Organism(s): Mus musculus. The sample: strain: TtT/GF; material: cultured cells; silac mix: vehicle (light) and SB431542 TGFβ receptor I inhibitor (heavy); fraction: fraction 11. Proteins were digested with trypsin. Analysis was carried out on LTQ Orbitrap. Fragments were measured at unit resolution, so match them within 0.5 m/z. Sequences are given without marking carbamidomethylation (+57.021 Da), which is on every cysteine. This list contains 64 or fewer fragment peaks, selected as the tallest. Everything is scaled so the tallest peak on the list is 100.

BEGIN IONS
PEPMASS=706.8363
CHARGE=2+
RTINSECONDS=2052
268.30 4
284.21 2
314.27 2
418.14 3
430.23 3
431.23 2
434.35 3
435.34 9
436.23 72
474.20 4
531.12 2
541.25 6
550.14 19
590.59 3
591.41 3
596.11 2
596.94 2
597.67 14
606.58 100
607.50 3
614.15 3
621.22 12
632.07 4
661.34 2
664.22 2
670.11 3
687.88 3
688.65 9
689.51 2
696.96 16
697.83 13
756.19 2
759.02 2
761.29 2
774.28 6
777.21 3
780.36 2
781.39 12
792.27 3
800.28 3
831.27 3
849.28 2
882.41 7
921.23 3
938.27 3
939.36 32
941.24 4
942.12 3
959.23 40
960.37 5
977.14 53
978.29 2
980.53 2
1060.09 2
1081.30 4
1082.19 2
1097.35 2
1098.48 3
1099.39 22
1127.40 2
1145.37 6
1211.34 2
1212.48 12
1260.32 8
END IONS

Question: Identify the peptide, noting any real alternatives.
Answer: TVLCGTCGQPADK[+6.0201] [0.99]

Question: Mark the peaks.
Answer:
ion	m/z
y11(2+)	606.58
y4	436.23
b9	977.14
b9-H2O	959.23
y9	939.36
y10	1099.39
y10(2+)	550.14
y11-H2O(2+)	597.67
y6	621.22
y7	781.39
y11	1212.48
b12	1260.32
y8	882.41
b7-H2O	774.28
b11	1145.37
b6	632.07
y10-H2O	1081.30
b4	474.20
b6-H2O	614.15
b7	792.27
y9-H2O	921.23
y4-H2O	418.14
b8-H2O	831.27
b11-H2O	1127.40
b9 isotope	978.29
y10-H2O isotope	1082.19
b8	849.28
b5	531.12